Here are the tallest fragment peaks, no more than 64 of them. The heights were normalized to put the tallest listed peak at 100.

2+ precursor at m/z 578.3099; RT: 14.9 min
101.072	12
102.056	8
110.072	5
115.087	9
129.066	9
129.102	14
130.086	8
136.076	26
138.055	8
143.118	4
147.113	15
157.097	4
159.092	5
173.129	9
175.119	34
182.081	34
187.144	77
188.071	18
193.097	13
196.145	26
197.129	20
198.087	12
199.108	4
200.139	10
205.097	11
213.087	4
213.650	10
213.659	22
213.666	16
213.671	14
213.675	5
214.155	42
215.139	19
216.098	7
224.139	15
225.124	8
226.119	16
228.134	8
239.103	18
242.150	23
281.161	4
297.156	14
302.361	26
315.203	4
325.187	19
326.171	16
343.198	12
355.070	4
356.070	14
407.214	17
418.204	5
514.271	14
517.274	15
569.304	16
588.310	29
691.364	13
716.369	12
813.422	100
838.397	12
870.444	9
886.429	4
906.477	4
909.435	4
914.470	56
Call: QITPQAVQDR
Confidence in the match: 65%
Could also be: QLTPQAVQDR 30%
Measured neutral mass: 1154.605 Da
Peak annotations (best match): 813.422 (y(7)) | 187.144 (internal IT-CO) | 914.470 (y(8)) | 214.155 (a(2)) | 175.119 (y(1)) | 588.310 (y(5)) | 242.150 (b(2)) | 197.129 (internal IT-H2O) | 215.139 (internal IT) | 325.187 (b(3)-H2O) | 407.214 (y(7)++) | 226.119 (internal PQ) | 569.304 (p-H2O++) | 326.171 (b(3)-NH3) | 224.139 (b(2)-H2O) | 517.274 (y(4)) | 297.156 (internal PQA) | 716.369 (y(6)) | 101.072 (a(1)) | 343.198 (b(3)) | 200.139 (internal VQ-CO) | 228.134 (internal VQ) | 225.124 (b(2)-NH3) | 418.204 (y(3)) | 199.108 (internal TP) | 315.203 (a(3))

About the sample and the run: The specimen is from Legionella pneumophila. The peptides come from proteins digested with trypsin. The instrument in this experiment was Q Exactive; ions were fragmented by HCD.